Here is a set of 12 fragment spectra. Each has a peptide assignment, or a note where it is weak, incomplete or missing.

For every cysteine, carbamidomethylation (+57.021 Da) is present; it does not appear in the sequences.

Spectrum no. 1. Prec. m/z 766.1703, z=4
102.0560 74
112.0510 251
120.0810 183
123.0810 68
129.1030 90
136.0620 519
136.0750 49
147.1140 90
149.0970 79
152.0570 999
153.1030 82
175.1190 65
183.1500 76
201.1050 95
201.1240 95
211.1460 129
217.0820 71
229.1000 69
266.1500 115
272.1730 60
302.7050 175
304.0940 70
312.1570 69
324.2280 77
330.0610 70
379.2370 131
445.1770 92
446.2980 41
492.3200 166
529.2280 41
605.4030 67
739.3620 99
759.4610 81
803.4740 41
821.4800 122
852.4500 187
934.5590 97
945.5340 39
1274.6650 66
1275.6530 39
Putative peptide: VEGQDPLIPPALLISEIPMTDAALETVVK as its M+2 isotope
ID confidence: probable
Ion assignments:
102.0560  E immonium
129.1030  y1-H2O+
147.1140  y1+
201.1240  a2+
446.2980  y4+
529.2280  b5+
739.3620  b7+
759.4610  y7+
852.4500  b8+
945.5340  y9+
1274.6650  y12+

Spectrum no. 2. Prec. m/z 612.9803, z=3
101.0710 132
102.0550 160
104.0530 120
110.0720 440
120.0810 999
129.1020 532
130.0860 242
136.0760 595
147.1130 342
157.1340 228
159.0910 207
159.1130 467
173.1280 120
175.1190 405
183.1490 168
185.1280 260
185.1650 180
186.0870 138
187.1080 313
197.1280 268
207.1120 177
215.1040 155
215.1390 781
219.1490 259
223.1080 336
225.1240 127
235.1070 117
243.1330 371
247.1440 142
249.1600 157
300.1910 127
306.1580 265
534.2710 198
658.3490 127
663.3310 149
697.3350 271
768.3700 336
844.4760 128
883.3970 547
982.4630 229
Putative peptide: SVIAVSLTSN(+0.98)EASDLNSK as its M+1 isotope
ID confidence: uncertain
Next best: SVIAVSLTSNEASDLNSK as its M+2 isotope (outside chance)
Either deamidation, or the instrument picked a heavier isotope.
Ion assignments (first sequence):
102.0550  E immonium
129.1020  y1-H2O+
130.0860  y1-NH3+
147.1130  y1+
159.1130  a2+
187.1080  b2+
300.1910  b3+
663.3310  y6+

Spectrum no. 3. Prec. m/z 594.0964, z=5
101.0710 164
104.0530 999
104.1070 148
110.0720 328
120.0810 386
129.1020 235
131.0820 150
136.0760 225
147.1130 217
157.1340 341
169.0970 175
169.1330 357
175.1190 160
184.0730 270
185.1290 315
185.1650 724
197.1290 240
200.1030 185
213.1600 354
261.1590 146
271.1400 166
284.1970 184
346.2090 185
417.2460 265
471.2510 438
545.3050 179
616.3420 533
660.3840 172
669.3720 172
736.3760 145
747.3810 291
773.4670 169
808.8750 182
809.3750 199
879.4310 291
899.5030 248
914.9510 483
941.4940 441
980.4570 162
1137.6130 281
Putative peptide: IVEWAHITNADIHAGEAMVSAMAQAAQK as its M+3 isotope
ID confidence: probable
Ion assignments:
101.0710  Q immonium
104.0530  M immonium
110.0720  H immonium
129.1020  y1-H2O+
147.1130  y1+
185.1650  a2+
200.1030  int AQ
213.1600  b2+
271.1400  int AQA
346.2090  y3+
417.2460  y4+
545.3050  y5+
616.3420  y6+
736.3760  b6+
747.3810  y7+
879.4310  b16++
914.9510  b17++

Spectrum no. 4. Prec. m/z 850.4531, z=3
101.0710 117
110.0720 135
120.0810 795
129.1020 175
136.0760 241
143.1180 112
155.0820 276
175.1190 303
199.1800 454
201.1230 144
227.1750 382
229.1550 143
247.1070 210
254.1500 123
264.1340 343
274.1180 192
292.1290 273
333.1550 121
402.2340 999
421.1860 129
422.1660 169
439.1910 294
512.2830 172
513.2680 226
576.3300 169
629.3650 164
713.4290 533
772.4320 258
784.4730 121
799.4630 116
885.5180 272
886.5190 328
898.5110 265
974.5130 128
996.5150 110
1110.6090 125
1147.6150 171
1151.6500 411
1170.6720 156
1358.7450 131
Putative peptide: LLTSDFHSLPDAVPGVNAPIVQTR as its M+2 isotope
ID confidence: probable
Ion assignments:
101.0710  Q immonium
110.0720  H immonium
120.0810  F immonium
175.1190  y1+
199.1800  a2+
227.1750  b2+
254.1500  int VPG
576.3300  y11++
713.4290  y6+
784.4730  y7+
898.5110  y8+
996.5150  b9-H2O+
1151.6500  y11+

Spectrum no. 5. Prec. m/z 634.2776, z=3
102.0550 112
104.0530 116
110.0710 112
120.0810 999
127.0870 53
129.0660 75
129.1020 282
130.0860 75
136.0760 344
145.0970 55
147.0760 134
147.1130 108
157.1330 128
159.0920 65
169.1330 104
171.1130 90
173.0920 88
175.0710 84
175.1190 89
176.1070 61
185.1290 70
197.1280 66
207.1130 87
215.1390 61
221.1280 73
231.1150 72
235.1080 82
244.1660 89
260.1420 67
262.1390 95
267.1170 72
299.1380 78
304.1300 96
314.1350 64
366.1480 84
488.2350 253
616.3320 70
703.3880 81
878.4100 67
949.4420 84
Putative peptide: SSFTAMYYAMMKPEDK as its M+1 isotope
ID confidence: probable
Ion assignments:
102.0550  E immonium
104.0530  M immonium
120.0810  F immonium
129.1020  y1-H2O+
130.0860  y1-NH3+
136.0760  Y immonium
145.0970  int TA-CO
147.0760  a2+
147.1130  y1+
173.0920  int TA
175.0710  b2+
207.1130  int SF-CO
235.1080  int SF
260.1420  int MK
262.1390  y2+
304.1300  b3-H2O+
366.1480  int AMY
488.2350  y4+
616.3320  y5+
878.4100  y7+
949.4420  y8+

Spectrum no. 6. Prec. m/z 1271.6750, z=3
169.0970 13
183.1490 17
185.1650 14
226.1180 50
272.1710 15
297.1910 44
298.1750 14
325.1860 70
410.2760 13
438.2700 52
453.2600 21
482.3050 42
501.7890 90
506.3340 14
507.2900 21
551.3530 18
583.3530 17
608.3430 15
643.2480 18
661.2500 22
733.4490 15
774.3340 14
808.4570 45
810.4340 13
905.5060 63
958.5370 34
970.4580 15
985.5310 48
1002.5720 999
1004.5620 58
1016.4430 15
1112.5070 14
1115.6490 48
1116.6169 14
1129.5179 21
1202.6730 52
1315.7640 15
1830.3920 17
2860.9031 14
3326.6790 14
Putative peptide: DGCQSLINQLLTACPISSTPAGVLLSLPPPQTPLPR as its M+1 isotope
ID confidence: probable
Ion assignments:
169.0970  int PA
226.1180  int PQ
272.1710  y2+
298.1750  int PIS
325.1860  int PAGV
438.2700  int PAGVL
453.2600  y8++
482.3050  y4+
501.7890  y9++
551.3530  int PAGVLL
583.3530  y5+
643.2480  b6-H2O+
661.2500  b6+
774.3340  b7+
808.4570  y7+
905.5060  y8+
985.5310  y9-NH3+
1002.5720  y9+
1016.4430  b9+
1112.5070  b10-NH3+
1115.6490  y10+
1129.5179  b10+
1202.6730  y11+
1315.7640  y12+

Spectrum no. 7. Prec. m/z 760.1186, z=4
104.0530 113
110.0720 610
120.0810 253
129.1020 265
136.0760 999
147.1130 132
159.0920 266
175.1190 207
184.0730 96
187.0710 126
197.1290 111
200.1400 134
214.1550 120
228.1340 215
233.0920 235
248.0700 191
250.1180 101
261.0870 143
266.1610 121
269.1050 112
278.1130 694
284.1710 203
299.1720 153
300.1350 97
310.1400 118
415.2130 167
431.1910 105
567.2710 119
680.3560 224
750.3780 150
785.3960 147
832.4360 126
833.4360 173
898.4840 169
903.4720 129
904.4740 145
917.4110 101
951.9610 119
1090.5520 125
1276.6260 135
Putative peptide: YNLGVSCIN(+0.98)IGCHAEAAGHLLAALDMHK as its M+1 isotope
ID confidence: uncertain
Next best: YNLGVSCINIGCHAEAAGHLLAALDMHK as its M+2 isotope (outside chance)
Either deamidation, or the instrument picked a heavier isotope.
Ion assignments (first sequence):
104.0530  M immonium
110.0720  H immonium
129.1020  y1-H2O+
136.0760  Y immonium
147.1130  y1+
200.1400  int NL-CO
228.1340  int NL
248.0700  int SC
250.1180  a2+
261.0870  b2-NH3+
266.1610  y2-H2O+
269.1050  int MH
278.1130  b2+
284.1710  y2+
415.2130  y3+
431.1910  b4-NH3+
785.3960  y7+
898.4840  y8+

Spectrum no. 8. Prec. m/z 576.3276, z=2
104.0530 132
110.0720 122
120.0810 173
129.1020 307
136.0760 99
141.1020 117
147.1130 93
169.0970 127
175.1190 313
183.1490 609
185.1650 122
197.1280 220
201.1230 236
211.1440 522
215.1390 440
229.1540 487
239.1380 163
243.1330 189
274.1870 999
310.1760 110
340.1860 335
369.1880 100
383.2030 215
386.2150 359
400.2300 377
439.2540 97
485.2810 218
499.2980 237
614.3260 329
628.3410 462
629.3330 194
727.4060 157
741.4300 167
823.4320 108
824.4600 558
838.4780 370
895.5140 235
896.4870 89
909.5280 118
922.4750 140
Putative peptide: E(+14.02)IAPIEVPGGR
ID confidence: favoured
Next best: EIAPIE(+14.02)VPGGR (outside chance)
Localization is not certain.
Ion assignments (first sequence):
175.1190  y1+
229.1540  a2+
239.1380  b2-H2O+
310.1760  b3-H2O+
340.1860  int PIE
369.1880  y4-NH3+
386.2150  y4+
439.2540  y9-H2O++
485.2810  y5+
614.3260  y6+
727.4060  y7+
824.4600  y8+
895.5140  y9+

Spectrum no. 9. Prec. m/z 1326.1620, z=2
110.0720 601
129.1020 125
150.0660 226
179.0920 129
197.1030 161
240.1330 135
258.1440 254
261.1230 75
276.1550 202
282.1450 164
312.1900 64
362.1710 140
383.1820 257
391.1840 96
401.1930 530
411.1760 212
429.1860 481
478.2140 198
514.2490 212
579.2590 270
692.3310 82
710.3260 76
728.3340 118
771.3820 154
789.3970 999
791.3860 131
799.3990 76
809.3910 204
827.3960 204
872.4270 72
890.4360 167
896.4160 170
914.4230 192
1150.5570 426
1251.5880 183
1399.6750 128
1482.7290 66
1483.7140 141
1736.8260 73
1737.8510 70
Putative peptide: GFSHPTTVSPAAFVTPYTPLTSDEK as its M+1 isotope
ID confidence: secure
Ion assignments:
110.0720  H immonium
129.1020  y1-H2O+
240.1330  int PAA
258.1440  y2-H2O+
261.1230  int PY
276.1550  y2+
312.1900  int TPL
362.1710  int TPY
391.1840  y3+
401.1930  a4+
411.1760  b4-H2O+
429.1860  b4+
478.2140  y4+
514.2490  int PLTSD
579.2590  y5+
692.3310  y6+
710.3260  b7-H2O+
728.3340  b7+
771.3820  y7-H2O+
789.3970  y7+
799.3990  b16++
809.3910  b8-H2O+
827.3960  b8+
872.4270  y8-H2O+
890.4360  y8+
896.4160  b9-H2O+
914.4230  b9+
1150.5570  y10+
1251.5880  y11+
1399.6750  b14+
1482.7290  b15-H2O+

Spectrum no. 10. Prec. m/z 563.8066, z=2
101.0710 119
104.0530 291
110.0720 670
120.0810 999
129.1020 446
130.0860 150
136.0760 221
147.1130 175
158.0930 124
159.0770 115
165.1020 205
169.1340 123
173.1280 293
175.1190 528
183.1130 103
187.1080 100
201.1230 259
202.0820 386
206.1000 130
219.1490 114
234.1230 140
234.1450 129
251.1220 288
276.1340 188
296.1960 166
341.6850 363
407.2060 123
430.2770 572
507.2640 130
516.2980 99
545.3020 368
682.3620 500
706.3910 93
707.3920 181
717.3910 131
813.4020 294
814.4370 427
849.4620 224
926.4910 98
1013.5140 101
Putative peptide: unknown

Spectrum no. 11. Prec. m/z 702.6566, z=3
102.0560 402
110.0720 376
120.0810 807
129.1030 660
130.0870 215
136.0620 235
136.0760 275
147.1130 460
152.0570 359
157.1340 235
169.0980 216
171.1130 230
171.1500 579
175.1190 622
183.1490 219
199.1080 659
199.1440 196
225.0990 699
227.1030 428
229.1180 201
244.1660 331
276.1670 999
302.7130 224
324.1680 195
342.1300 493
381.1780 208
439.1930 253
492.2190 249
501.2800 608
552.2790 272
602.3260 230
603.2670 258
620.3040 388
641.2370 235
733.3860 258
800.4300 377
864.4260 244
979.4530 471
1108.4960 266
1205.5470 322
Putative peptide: SHVDLLAEDSGT(+79.97)PTTPTGAR as its M+1 isotope
ID confidence: uncertain
Next best: SHVDLLAEDS(+79.97)GTPTTPTGAR as its M+1 isotope (uncertain)
Localization is not certain.
Ion assignments (first sequence):
102.0560  E immonium
110.0720  H immonium
175.1190  y1+
225.0990  b2+
324.1680  b3+
439.1930  b4+
501.2800  y5+
552.2790  b5+
602.3260  y6+
800.4300  y8+

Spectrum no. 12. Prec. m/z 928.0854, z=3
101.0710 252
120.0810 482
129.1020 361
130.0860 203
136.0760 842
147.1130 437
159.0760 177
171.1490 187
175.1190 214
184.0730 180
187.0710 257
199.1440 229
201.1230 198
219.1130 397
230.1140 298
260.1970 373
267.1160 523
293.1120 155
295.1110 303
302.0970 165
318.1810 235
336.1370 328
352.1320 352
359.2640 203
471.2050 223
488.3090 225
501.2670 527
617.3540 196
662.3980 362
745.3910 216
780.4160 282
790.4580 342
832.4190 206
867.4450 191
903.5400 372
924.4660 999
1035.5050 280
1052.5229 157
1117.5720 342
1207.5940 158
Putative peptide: YMGFIATEVTQ(+0.98)GEDDAQGSYEEVLK as its M+1 isotope
ID confidence: uncertain
Next best: YMGFIATEVTQGEDDAQGSYEEVLK as its M+2 isotope (outside chance)
Either deamidation, or the instrument picked a heavier isotope.
Ion assignments (first sequence):
101.0710  Q immonium
120.0810  F immonium
129.1020  y1-H2O+
130.0860  y1-NH3+
136.0760  Y immonium
147.1130  y1+
159.0760  int Q(+0.98)G-CO
187.0710  int Q(+0.98)G
201.1230  int VT
260.1970  y2+
267.1160  a2+
293.1120  int YE
295.1110  b2+
302.0970  int GED
318.1810  int GFI
336.1370  int MGF
352.1320  b3+
359.2640  y3+
488.3090  y4+
617.3540  y5+
780.4160  y6+
867.4450  y7+
924.4660  y8+
1035.5050  y9-NH3+
1052.5229  y9+

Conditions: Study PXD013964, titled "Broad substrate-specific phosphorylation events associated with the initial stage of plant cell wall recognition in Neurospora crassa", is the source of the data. Source organism: Neurospora crassa. Proteins were digested with trypsin. Mass spectrometer used: Q Exactive.